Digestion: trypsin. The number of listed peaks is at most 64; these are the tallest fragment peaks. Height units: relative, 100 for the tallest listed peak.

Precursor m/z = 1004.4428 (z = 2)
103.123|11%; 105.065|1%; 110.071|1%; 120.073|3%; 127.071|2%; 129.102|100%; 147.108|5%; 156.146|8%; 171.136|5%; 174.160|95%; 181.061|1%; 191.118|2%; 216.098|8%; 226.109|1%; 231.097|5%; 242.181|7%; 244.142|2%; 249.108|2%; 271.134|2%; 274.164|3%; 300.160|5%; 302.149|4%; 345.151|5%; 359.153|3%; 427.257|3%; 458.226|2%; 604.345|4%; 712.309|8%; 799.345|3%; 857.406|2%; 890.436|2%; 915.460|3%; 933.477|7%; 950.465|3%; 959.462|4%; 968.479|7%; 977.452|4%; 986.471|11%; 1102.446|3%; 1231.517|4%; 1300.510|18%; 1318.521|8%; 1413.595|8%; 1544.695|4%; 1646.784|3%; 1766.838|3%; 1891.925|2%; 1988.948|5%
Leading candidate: NTMEHVSSSEESIISQET (90%)
Modifications: none | Molecular formula: C80H130N22O36S | Explained intensity: 17% | Bond coverage: 7 of 17 | Measured neutral mass: 2006.871 Da | Peptide ends: one end was not made by the enzyme | Residues the ladder does not order: N1-T2, M3-V6, S8-E10, E11-S12, S15-Q16, E17-T18
Interpreted peaks: 1300.510 = b(12)-H2O; 1413.595 = b(13)-H2O; 1318.521 = b(12); 216.098 = b(2); 712.309 = b(6); 231.097 = y(2)-H2O; 1544.695 = b(14); 1102.446 = b(10); 799.345 = b(7); 359.153 = y(3)-H2O; 249.108 = y(2); 110.071 = imm. H